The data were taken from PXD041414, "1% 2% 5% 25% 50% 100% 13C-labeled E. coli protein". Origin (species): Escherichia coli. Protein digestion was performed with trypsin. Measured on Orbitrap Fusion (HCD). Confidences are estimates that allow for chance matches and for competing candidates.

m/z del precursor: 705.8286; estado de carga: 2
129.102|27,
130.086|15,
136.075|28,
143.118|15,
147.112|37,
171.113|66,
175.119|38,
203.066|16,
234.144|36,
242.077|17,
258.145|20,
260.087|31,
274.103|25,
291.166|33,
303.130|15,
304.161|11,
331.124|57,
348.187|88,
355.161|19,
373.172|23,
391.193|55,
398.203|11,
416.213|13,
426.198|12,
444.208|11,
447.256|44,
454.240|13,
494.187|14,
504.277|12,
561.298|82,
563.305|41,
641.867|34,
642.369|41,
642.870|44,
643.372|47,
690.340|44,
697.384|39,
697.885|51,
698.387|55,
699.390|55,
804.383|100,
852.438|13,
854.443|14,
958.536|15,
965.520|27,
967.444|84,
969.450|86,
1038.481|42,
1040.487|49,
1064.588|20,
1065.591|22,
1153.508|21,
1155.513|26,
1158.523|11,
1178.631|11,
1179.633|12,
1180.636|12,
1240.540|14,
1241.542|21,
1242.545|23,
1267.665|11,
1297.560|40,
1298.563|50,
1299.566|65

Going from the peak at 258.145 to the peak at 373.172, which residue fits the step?
A gap of 115.027 fits aspartate (D), residue mass 115.027.

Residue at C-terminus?
R, arginine.

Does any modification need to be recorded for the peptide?
Yes. Modification(s): deamidation on Q8.

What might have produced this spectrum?
IGSDAYNQ[Deamidated]GLSER
Confidence in the match: fairly confident, 95%

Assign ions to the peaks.
y1 (175.119); y2 (304.161); y3 (391.193); y4 (504.277); y5 (561.298); y6 (690.340); y7 (804.383); y8 (967.444); y9 (1038.481); y10 (1153.508); y11 (1240.540); y12 (1297.560); b2 (171.113); b3 (258.145); b4 (373.172); b5 (444.208); b4-18 (355.161); b5-18 (426.198); a2 (143.118); a5 (416.213); internal GSD-18 (242.077); internal GSD (260.087); internal SDA (274.103); internal GSDA (331.124); imm(Y) (136.075); y12 isotope (1298.563); y12 2nd isotope (1299.566)

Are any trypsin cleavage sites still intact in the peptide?
No, none.

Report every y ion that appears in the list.
y1, y2, y3, y4, y5, y6, y7, y8, y9, y10, y11 and y12.

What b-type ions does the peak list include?
b2, b3, b4 and b5.